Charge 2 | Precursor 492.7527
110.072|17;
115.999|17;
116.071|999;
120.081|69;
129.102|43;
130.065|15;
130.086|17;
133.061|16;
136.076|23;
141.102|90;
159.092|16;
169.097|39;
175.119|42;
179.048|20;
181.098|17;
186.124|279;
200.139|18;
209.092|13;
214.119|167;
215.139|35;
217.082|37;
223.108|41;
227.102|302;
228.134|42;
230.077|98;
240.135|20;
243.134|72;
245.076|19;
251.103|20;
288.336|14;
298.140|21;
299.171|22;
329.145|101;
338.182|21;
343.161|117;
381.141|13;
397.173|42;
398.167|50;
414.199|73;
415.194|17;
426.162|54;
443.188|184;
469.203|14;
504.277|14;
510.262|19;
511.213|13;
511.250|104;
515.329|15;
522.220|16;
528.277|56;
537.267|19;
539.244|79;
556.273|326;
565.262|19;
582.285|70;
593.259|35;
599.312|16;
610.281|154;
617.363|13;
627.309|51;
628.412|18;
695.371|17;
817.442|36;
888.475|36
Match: (cam)-GVDNLALEP (confidence 75%)
Peak annotations: 116.071: y1, 186.124: a2, 200.139: internal-NL-CO, 214.119: b2, 215.139: internal-LE-CO, 227.102: y2-H2O, 228.134: internal-NL, 230.077: internal-DN, 243.134: internal-LE, 299.171: internal-NLA, 329.145: b3, 343.161: internal-DNL, 414.199: internal-DNLA, 415.194: a4, 426.162: b4-NH3, 443.188: b4, 528.277: a5, 539.244: b5-NH3, 556.273: b5, 599.312: a6, 610.281: b6-NH3, 627.309: b6

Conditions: Material from Homo sapiens was analysed. The sample: material: sputum. Digestion enzyme: trypsin. Mass spectrometer used: Q Exactive HF.